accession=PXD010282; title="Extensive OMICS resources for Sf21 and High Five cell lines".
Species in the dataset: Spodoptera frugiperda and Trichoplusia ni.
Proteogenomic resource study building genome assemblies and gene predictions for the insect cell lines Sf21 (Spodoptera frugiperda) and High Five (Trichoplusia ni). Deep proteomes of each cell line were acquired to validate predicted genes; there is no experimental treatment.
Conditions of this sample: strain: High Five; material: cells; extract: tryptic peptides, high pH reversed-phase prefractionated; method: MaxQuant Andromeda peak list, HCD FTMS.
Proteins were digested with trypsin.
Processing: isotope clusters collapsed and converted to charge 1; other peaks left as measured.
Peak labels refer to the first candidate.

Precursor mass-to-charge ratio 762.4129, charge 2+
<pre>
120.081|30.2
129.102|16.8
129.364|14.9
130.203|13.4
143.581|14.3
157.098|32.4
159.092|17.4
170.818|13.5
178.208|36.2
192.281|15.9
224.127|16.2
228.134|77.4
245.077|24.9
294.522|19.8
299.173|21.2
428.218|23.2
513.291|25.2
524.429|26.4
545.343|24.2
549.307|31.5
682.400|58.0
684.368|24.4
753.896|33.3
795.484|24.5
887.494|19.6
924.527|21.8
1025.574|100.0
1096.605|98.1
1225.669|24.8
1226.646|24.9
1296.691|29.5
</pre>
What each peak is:
  545.343 y5
  682.400 y6
  795.484 y7
  924.527 y8
  1025.574 y9
  513.291 y9^2
  1096.605 y10
  1296.691 y12
  684.368 y13^2
  157.098 b1
  228.134 b2
  299.173 b3
  428.218 b4
  129.102 a1
  753.896 p-17^2
First choice: [+43.0058]-LAAEATELHSLGLR
Confidence: good, 85%
Modifications: carbamylation on the N-terminus; Bond coverage: 9 of 13; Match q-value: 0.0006; Neutral mass: 1522.811 Da; Order taken from the database: S10-R14